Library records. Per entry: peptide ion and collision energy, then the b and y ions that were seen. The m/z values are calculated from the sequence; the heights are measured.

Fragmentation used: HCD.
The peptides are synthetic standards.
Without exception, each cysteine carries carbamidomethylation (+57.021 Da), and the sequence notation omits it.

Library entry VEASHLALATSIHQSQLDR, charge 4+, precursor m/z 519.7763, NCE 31
175.119 : 224 "y1" | 229.118 : 380 "b2" | 262.627 : 31 "b5 2+" | 290.146 : 27 "y2" | 300.155 : 39 "b3" | 319.169 : 90 "b6 2+" | 354.687 : 81 "b7 2+" | 403.230 : 50 "y3" |
411.229 : 29 "b8 2+" | 442.223 : 435 "y7 2+" | 498.765 : 61 "y8 2+" | 524.246 : 126 "b5" | 531.289 : 63 "y4" | 542.281 : 149 "y9 2+" | 563.973 : 464 "y15 3+" | 592.805 : 274 "y10 2+" |
592.983 : 134 "y16 3+" | 616.662 : 965 "y17 3+" | 618.321 : 252 "y5" | 628.323 : 434 "y11 2+" | 637.330 : 42 "b6" | 659.676 : 999 "y18 3+" | 684.865 : 401 "y12 2+" | 708.367 : 112 "b7" |
720.384 : 627 "y13 2+" | 729.889 : 43 "b14 2+" | 746.379 : 324 "y6" | 776.926 : 317 "y14 2+" | 821.452 : 67 "b8" | 883.438 : 305 "y7" | 1083.554 : 42 "y9"

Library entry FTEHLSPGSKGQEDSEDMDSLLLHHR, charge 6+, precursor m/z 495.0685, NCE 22
175.119 : 21 "y1" | 281.664 : 9 "y4 2+" | 312.178 : 21 "y2" | 330.854 : 11 "y8 3+" | 338.206 : 26 "y5 2+" | 358.174 : 17 "b6 2+" | 374.534 : 23 "y9 3+" | 394.748 : 29 "y6 2+" |
412.877 : 10 "y10 3+" | 438.264 : 195 "y7 2+" | 449.237 : 31 "y3" | 466.893 : 10 "b13 3+" | 495.778 : 999 "y8 2+" | 505.235 : 51 "b14 3+" | 534.246 : 47 "b15 3+" | 542.775 : 12 "b10 2+" |
561.298 : 101 "y9 2+" | 562.321 : 52 "y4" | 566.258 : 13 "y14 3+" | 577.260 : 17 "b16 3+" | 615.603 : 24 "b17 3+" | 618.811 : 72 "y10 2+" | 628.309 : 13 "b5" | 635.315 : 19 "b12 2+" |
675.405 : 17 "y5" | 699.836 : 27 "b13 2+" | 715.341 : 36 "b6" | 757.350 : 101 "b14 2+" | 800.866 : 63 "b15 2+" | 865.387 : 29 "b16 2+" | 922.900 : 30 "b17 2+"

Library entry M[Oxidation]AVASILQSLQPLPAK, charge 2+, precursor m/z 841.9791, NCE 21
147.113 : 67 "y1" | 218.150 : 15 "y2" | 219.080 : 212 "b2" | 315.203 : 999 "y3" | 318.148 : 654 "b3" | 389.185 : 335 "b4" | 428.287 : 29 "y4" | 476.217 : 120 "b5" |
525.340 : 948 "y5" | 589.301 : 231 "b6" | 647.890 : 6 "y12 2+" | 653.398 : 302 "y6" | 683.409 : 15 "y13 2+" | 702.385 : 226 "b7" | 732.943 : 54 "y14 2+" | 766.482 : 149 "y7" |
830.444 : 189 "b8" | 853.514 : 378 "y8" | 917.476 : 91 "b9" | 981.573 : 360 "y9" | 1030.560 : 102 "b10" | 1094.657 : 558 "y10" | 1158.619 : 365 "b11" | 1207.741 : 132 "y11" |
1255.672 : 10 "b12" | 1294.773 : 277 "y12" | 1365.810 : 369 "y13" | 1368.755 : 263 "b13" | 1464.878 : 53 "y14" | 1535.916 : 6 "y15" | 1536.845 : 27 "b15"

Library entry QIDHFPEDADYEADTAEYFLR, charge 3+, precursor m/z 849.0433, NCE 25
175.119 : 136 "y1" | 242.150 : 99 "b2" | 288.203 : 129 "y2" | 435.271 : 281 "y3" | 584.749 : 598 "b10 2+" | 598.335 : 360 "y4" | 641.304 : 102 "b5" | 666.281 : 316 "b11 2+" |
727.377 : 555 "y5" | 730.802 : 589 "b12 2+" | 766.320 : 105 "b13 2+" | 798.414 : 469 "y6" | 874.358 : 105 "b15 2+" | 899.462 : 471 "y7" | 1014.489 : 752 "y8" | 1085.526 : 999 "y9" |
1168.491 : 590 "b10" | 1214.569 : 417 "y10" | 1331.554 : 138 "b11"

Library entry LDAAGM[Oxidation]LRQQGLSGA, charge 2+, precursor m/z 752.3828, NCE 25
147.076 : 124 "y2" | 229.118 : 512 "b2" | 234.108 : 999 "y3" | 300.155 : 772 "b3" | 347.193 : 173 "y4" | 371.193 : 308 "b4" | 404.214 : 401 "y5" | 422.721 : 17 "b8 2+" |
428.214 : 77 "b5" | 486.750 : 23 "b9 2+" | 532.273 : 215 "y6" | 538.779 : 24 "y10 2+" | 550.779 : 166 "b10 2+" | 567.290 : 73 "y11 2+" | 575.249 : 234 "b6" | 579.290 : 968 "b11 2+" |
602.809 : 183 "y12 2+" | 635.832 : 965 "b12 2+" | 638.327 : 501 "y13 2+" | 660.331 : 185 "y7" | 679.348 : 873 "b13 2+" | 688.333 : 169 "b7" | 695.841 : 81 "y14 2+" | 707.859 : 345 "b14 2+" |
816.432 : 535 "y8" | 844.435 : 306 "b8" | 929.516 : 382 "y9" | 972.493 : 319 "b9" | 1076.552 : 129 "y10" | 1100.552 : 636 "b10" | 1133.573 : 680 "y11" | 1157.573 : 343 "b11" |
1204.610 : 240 "y12" | 1270.657 : 541 "b12" | 1275.647 : 108 "y13" | 1357.689 : 29 "b13" | 1390.674 : 40 "y14"

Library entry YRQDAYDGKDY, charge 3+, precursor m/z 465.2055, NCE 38
182.081 : 29 "y1" | 224.619 : 20 "b3 2+" | 282.132 : 114 "b4 2+" | 297.108 : 31 "y2" | 299.129 : 5 "y5 2+" | 317.651 : 7 "b5 2+" | 320.172 : 114 "b2" | 416.180 : 208 "y7 2+" |
425.203 : 60 "y3" | 448.230 : 82 "b3" | 482.225 : 117 "y4" | 563.257 : 999 "b4" | 597.251 : 129 "y5" | 634.294 : 346 "b5" | 760.315 : 21 "y6" | 797.358 : 12 "b6" |
912.385 : 5 "b7"

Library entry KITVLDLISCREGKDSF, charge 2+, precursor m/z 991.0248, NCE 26
242.186 : 88 "b2" | 442.302 : 127 "b4" | 553.262 : 96 "y5" | 555.386 : 195 "b5" | 670.413 : 242 "b6" | 783.497 : 187 "b7" | 807.456 : 515 "b14 2+" | 838.405 : 91 "y7" |
864.969 : 999 "b15 2+" | 870.435 : 755 "y15 2+" | 896.582 : 398 "b8" | 908.485 : 574 "b16 2+" | 926.977 : 240 "y16 2+" | 983.614 : 80 "b9" | 998.436 : 138 "y8" | 1085.468 : 531 "y9" |
1198.552 : 234 "y10" | 1311.636 : 200 "y11" | 1426.663 : 155 "y12" | 1539.747 : 95 "y13"